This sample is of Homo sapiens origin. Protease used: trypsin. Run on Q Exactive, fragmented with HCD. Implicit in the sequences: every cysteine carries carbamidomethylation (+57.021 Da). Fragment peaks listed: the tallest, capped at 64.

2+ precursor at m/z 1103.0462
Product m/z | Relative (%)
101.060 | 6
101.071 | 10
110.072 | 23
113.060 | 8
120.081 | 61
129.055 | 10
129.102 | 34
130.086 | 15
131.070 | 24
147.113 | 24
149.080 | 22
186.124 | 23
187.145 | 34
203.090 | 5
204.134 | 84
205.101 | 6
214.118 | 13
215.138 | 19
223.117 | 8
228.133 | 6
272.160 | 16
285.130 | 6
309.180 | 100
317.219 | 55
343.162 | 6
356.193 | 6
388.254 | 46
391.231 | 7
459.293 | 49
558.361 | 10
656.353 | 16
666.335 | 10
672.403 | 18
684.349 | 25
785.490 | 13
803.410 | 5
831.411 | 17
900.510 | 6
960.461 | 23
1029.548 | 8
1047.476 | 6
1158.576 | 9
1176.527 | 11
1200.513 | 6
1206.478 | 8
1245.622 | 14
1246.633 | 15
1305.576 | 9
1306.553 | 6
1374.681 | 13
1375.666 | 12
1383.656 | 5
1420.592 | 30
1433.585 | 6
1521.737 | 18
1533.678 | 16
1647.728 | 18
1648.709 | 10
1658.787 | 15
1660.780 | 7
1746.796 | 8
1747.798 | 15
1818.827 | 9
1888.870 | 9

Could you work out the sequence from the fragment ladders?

In neutral form, the 2+ precursor at m/z 1103.0462 has a mass of 2204.078 Da.

y ions, from the C-terminus, starting at water plus a proton (19.018):
y1 147.113: +128.095 = K
y2 204.134: +57.021 = G
y3 317.219: +113.085 = L/I
y4 388.254: +71.035 = A
y5 459.293: +71.039 = A
y6 558.361: +99.068 = V
y7 672.403: +114.042 = N
y8 785.490: +113.087 = L/I
y9 900.510: +115.020 = D
y10 1029.548: +129.038 = E
y12 1245.622: +216.074 = possibly D + T, or E + S
y13 1374.681: +129.059 = E
y14 1521.737: +147.056 = F
y15 1658.787: +137.050 = H
Between the last y ion and the whole peptide (MH+): 546.30 = unidentified residues

b ions, from the N-terminus, starting at a proton (1.007):
b2 215.138: +214.131 = possibly L/I + T
b3 272.160: +57.022 = G
b 684.349: +412.189 = unidentified residues
b 831.411: +147.062 = F
b 960.461: +129.050 = E
b 1047.476: +87.015 = S
b 1176.527: +129.051 = E
b 1305.576: +129.049 = E
b 1420.592: +115.016 = D
b 1533.678: +113.086 = L/I
b 1647.728: +114.050 = N
b 1746.796: +99.068 = V
b 1888.870: +142.074 = tentatively A + A
From the last b ion to the whole peptide (MH+, less water): 298.20 = unidentified residues

Joining the ladders at b 272.160 and y 1658.787: 275.15 = possibly F + K, or F + Q, or K + M(+15.99)

Sequence with mass gaps: <gap 214.131>G<gap 275.15>HFESEEDLNVAALGK. I and L are not distinguished.

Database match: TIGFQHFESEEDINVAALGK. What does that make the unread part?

214.131 Da is TI, whose residues add up to 214.132.
275.15 Da is FQ, whose residues add up to 275.127.
Peptide mass: 2204.075 Da (calculated).

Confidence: very strong
Fragment ions:
101.071 immonium Q
110.072 immonium H
120.081 immonium F
129.102 y1-H2O+
130.086 y1-NH3+
147.113 y1+
186.124 y2-H2O+
187.145 a2+
204.134 y2+
214.118 int NV
215.138 b2+
228.133 int IN
272.160 b3+
317.219 y3+
343.162 int DIN
356.193 int NVAA
388.254 y4+
459.293 y5+
558.361 y6+
656.353 a6+
666.335 b6-H2O+
672.403 y7+
684.349 b6+
785.490 y8+
831.411 b7+
900.510 y9+
960.461 b8+
1029.548 y10+
1047.476 b9+
1176.527 b10+
1245.622 y12+
1246.633 y12+ iso1
1305.576 b11+
1374.681 y13+
1420.592 b12+
1521.737 y14+
1533.678 b13+
1647.728 b14+
1658.787 y15+
1746.796 b15+
1747.798 b15+ iso1
1888.870 b17+